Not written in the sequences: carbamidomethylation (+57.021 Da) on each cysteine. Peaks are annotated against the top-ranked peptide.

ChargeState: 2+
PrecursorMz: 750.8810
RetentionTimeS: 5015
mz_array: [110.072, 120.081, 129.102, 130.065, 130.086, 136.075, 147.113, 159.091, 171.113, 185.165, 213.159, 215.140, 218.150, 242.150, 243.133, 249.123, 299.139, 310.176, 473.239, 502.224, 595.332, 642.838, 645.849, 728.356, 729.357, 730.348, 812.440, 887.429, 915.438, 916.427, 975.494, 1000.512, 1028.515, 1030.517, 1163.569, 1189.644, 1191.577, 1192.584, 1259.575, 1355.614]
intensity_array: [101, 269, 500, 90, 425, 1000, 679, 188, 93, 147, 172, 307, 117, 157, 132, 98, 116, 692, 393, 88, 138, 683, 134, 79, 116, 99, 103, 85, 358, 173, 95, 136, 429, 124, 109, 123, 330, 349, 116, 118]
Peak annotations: 147.113 -> y1 +K | 310.176 -> y2 +Y | 473.239 -> y3 +Y | 642.838 -> y9++ | 502.224 -> b4 | 729.357 -> b6 +LN | 915.438 -> b7 +W | 1028.515 -> b8 +I | 1191.577 -> b9 +Y | 129.102 -> y1-H2O | 130.086 -> y1-NH3 | 136.075 -> Y immonium | 159.091 -> W immonium | 1192.584 -> b9 13C
Best match: TDERLNWIYYK - secure, 99%
Modifications: none | Molecular formula: C70H101N17O20 | Mass error: +4.4 ppm | Matched intensity: 64% | Cleavages seen: 7 of 10 | Protein match: Retinoschisin (Rs1, Q9Z1L4) | Protein positions: 157-167 | Protein's organism: Mus musculus | Stretches of unproven order: T1-D2, E3-R4, L5-N6

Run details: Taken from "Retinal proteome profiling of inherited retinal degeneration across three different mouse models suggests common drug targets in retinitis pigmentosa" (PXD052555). Taxonomy: Mus musculus. Digested with trypsin. Instrument: Q Exactive (fragmentation by HCD).